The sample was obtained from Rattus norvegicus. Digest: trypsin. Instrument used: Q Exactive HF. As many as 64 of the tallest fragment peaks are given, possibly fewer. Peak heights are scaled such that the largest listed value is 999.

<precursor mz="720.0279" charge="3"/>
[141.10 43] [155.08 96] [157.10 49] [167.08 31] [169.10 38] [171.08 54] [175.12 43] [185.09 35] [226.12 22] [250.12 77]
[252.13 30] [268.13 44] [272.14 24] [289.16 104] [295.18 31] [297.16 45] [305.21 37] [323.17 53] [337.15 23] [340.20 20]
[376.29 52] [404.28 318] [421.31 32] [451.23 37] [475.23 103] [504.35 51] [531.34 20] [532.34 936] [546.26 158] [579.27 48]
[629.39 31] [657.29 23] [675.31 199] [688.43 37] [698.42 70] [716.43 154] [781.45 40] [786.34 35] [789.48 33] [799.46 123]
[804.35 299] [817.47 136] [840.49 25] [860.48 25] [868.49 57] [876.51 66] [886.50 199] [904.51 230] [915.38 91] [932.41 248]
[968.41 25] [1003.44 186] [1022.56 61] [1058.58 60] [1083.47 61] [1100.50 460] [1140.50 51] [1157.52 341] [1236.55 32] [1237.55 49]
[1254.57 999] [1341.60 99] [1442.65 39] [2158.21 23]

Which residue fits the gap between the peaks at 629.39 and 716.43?
The separation is 87.04, consistent with serine (S) at residue mass 87.03.

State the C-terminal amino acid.
It is arginine (R).

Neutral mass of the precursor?
Evaluating 3 × (m/z − 1.00728) gives 2157.062 Da.

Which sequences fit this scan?
(tmtpro)-VQPSTSPGPAQEEAGENR
Est. probability: 99%
Other candidates: -

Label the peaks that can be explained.
| m/z | ion |
|---|---|
| 141.10 | internal PA-CO |
| 155.08 | internal PG |
| 157.10 | internal PS-CO |
| 167.08 | internal PS-H2O |
| 169.10 | internal PA |
| 175.12 | y(1) |
| 185.09 | internal PS |
| 226.12 | internal QP |
| 252.13 | internal PGP |
| 272.14 | y(2)-NH3 |
| 289.16 | y(2) |
| 297.16 | internal PAQ |
| 305.21 | tag ion |
| 323.17 | internal PGPA |
| 376.29 | a(1) |
| 404.28 | b(1) |
| 451.23 | internal PGPAQ |
| 475.23 | y(4) |
| 504.35 | a(2) |
| 532.34 | b(2) |
| 546.26 | y(5) |
| 579.27 | y(11)(2+) |
| 629.39 | b(3) |
| 657.29 | y(6)-H2O |
| 675.31 | y(6) |
| 688.43 | a(4) |
| 698.42 | b(4)-H2O |
| 716.43 | b(4) |
| 786.34 | y(7)-H2O |
| 789.48 | a(5) |
| 799.46 | b(5)-H2O |
| 804.35 | y(7) |
| 817.47 | b(5) |
| 876.51 | a(6) |
| 886.50 | b(6)-H2O |
| 904.51 | b(6) |
| 915.38 | y(8)-NH3 |
| 932.41 | y(8) |
| 1003.44 | y(9) |
| 1058.58 | b(8) |
| 1083.47 | y(10)-NH3 |
| 1100.50 | y(10) |
| 1140.50 | y(11)-NH3 |
| 1157.52 | y(11) |
| 1236.55 | y(12)-H2O |
| 1237.55 | y(12)-NH3 |
| 1254.57 | y(12) |
| 1341.60 | y(13) |
| 1442.65 | y(14) |

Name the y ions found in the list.
y1, y2, y4, y5, y6, y7, y8, y9, y10, y11, y12, y13 and y14.

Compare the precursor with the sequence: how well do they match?
That is an error of -0.2 ppm, since the calculated m/z is 720.0280.